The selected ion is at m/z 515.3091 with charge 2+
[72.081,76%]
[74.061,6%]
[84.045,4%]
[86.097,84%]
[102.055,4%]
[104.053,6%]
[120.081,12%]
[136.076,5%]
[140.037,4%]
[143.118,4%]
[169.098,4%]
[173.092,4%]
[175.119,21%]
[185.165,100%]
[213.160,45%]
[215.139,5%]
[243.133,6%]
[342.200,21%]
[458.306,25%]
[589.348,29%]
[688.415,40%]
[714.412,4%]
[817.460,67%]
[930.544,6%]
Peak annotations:
* 185.165 = a2
* 86.097 = L/I immonium
* 72.081 = V immonium
* 817.460 = y7
* 213.160 = b2
* 688.415 = y6
* 589.348 = y5
* 458.306 = y4
* 175.119 = y1
* 342.200 = b3
* 243.133 = LE internal
* 930.544 = y8
* 104.053 = M immonium
* 215.139 = LE-CO internal
* 102.055 = E immonium
* 84.045 = E-H2O immonium
Best candidate: VLEVMGLIR [99%]
Molecular formula: C46H84N12O12S; Explained intensity: 93%; Backbone bonds with an ion: 6 of 8; Neutral mass: 1028.604 Da; Residues whose order the peaks leave open: G6-I8

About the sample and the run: The sample under study is from Microbacterium sp. The sample: strain: HG3. Peptides were produced with trypsin as the protease. Acquired on Q Exactive HF.